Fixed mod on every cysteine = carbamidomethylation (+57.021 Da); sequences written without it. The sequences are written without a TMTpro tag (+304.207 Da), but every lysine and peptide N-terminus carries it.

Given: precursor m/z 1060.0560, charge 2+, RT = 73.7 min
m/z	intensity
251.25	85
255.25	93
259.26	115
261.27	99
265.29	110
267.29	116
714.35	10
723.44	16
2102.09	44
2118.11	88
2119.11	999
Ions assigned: y4 723.44, b3 +MYD 714.35, parent 2119.11
Putative IDs: {"MYDAQQQQVGTNK": "possible"}

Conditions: The sample originates from Cricetulus griseus. Sample details: run type: fraction series; strain: CHO-K1 GS; material: cells; extract: tryptic peptides, high pH reversed-phase fraction; fraction: fraction 3. The proteins had been digested by trypsin. Note that the instrument was timsTOF Pro.